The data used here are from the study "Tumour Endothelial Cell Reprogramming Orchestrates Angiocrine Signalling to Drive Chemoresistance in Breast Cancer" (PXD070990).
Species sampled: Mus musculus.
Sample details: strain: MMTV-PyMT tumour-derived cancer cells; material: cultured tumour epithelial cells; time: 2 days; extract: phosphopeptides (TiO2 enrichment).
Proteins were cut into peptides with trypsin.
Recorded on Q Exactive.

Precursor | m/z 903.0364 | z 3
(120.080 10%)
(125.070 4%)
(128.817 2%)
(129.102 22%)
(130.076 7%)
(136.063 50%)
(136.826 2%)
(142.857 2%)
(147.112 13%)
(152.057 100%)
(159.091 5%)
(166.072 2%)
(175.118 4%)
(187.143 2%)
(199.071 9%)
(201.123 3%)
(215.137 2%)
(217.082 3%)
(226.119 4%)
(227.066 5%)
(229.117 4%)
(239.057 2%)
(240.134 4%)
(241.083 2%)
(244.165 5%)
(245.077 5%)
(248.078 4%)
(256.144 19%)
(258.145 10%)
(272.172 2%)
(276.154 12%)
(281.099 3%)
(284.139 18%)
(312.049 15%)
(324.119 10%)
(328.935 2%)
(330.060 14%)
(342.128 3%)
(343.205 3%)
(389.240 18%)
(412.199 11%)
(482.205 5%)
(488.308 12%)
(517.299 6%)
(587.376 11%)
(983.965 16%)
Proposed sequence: EDPWQEEKEES(ph)DT(ph)DLEVVLEK
Probability correct: 90%
Modified residues: phosphorylation on S11 and phosphorylation on T13
Chemical formula: C109H169N25O51P2
Theoretical neutral mass: 2706.0875 Da
Mass error: -0.0 ppm
Share of listed intensity explained: 30%
Backbone bonds with an ion: 7 of 20
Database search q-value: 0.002
Source protein: Lysine-rich nucleolar protein 1 (Knop1, Q9Z2Q2)
Protein positions: 302-322
Measured neutral mass: 2706.087 Da
Fragment matches: y1 = 147.112 | y2 = 276.154 | y3 = 389.240 | y4 = 488.308 | y5 = 587.376 | b2 = 245.077 | b3 = 342.128 | y1-H2O = 129.102 | y2-H2O = 258.145 | b2-H2O = 227.066 | b3-H2O = 324.119 | a2 = 217.082 | PWQ internal = 412.199 | W immonium = 159.091